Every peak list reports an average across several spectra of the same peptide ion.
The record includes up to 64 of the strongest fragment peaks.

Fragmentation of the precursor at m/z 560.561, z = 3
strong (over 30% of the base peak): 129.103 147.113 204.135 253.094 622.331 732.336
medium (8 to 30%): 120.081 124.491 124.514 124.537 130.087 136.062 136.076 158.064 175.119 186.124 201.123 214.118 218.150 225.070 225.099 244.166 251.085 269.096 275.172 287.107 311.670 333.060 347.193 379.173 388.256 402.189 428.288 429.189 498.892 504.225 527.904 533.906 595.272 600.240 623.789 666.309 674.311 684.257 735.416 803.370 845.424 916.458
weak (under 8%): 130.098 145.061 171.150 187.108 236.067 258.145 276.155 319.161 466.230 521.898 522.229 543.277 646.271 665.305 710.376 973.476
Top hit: DHT[Phospho]SDQLHAEFDGK, more likely than not; DHTS[Phospho]DQLHAEFDGK, less likely
Protein match: Lysine--tRNA ligase (lysS, P0A8N3) | Position in protein: 43-56
What each peak is under the best match:
120.081,imm(F)
129.103,y1-H2O
130.087,y1-NH3
147.113,y1
186.124,y2-H2O
187.108,y2-NH3
204.135,y2
225.099,a2
253.094,b2
319.161,y3
402.189,y7++
466.230,y4
527.904,precursor-H3PO4+++
595.272,y5
623.789,y11++
665.305,y12-H3PO4++
666.309,y6
803.370,y7
916.458,y8

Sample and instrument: Sample organism: Escherichia coli. Precursors were fragmented using HCD.